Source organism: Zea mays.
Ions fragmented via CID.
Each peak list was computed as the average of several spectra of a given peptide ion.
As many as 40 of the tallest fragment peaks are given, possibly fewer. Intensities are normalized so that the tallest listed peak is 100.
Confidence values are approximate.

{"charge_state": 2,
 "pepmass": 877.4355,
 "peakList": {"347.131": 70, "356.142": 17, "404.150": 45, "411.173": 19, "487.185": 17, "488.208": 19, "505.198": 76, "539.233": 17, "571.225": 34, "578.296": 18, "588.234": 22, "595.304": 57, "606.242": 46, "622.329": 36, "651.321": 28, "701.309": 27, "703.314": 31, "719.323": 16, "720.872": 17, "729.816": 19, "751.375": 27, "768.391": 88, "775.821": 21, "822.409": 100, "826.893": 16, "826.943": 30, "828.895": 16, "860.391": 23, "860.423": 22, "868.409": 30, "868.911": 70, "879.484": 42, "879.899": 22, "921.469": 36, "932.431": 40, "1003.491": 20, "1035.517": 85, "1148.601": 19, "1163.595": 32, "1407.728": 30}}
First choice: SMQGTTINVAESSTVTK
How sure: 0.99
PTMs: none | Molecular formula: C71H124N20O29S | Calculated monoisotopic mass: 1752.8564 Da | Intensity explained: 64% | Bond coverage: 10 of 16 | Order not fixed by the main ion series: S1-M2, S12-K17
Labelled peaks:
* 347.13 = b3
* 404.15 = b4
* 487.19 = b5-H2O
* 505.20 = b5
* 588.23 = b6-H2O
* 606.24 = b6
* 622.33 = y6
* 701.31 = b7-H2O
* 719.32 = b7
* 751.38 = y7
* 768.39 = y15²⁺
* 822.41 = y8
* 868.41 = prec-H2O²⁺
* 868.91 = prec-NH3²⁺
* 921.47 = y9
* 932.43 = b9
* 1003.49 = b10
* 1035.52 = y10
* 1148.60 = y11
* 1407.73 = y14